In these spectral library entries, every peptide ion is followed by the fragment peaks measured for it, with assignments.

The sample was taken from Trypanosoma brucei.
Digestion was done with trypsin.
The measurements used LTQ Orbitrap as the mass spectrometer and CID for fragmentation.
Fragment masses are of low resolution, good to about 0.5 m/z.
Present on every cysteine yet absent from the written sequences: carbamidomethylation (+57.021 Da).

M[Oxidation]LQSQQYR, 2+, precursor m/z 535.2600
169.17 1
175.21 3 y1
233.15 6 a2
244.19 2
252.14 2
261.23 6 b2
325.28 2
338.30 9 y2
349.33 2
360.86 13
371.32 1
387.66 2
389.22 12 b3
396.31 2
405.05 1
409.53 5
446.44 1
450.03 1
457.96 100
458.82 8
462.97 3
466.40 7 y3
467.39 1 y3 isotope
471.79 5
472.50 2
476.34 2 b4
480.92 2
486.30 1
494.24 4
495.09 4
503.48 23
506.61 2
509.17 2
513.86 1
517.25 8
517.98 12
523.18 1
526.34 29 prec-H2O^2
527.34 1
586.25 2
594.35 6 y4
595.35 1 y4 isotope
604.27 2 b5
605.36 1 b5 isotope
623.42 2
664.37 2
681.36 31 y5
682.41 8 y5 isotope
714.32 1
720.39 5
721.49 1
725.14 1
732.27 4 b6
791.57 2
792.52 4 y6-NH3
809.39 26 y6
810.48 7 y6 isotope
817.50 18
818.48 5
819.51 1
825.61 2
826.32 2
877.39 1
895.25 3 b7
914.51 8
915.63 4
922.62 2
Confidence in the match: secure, 99%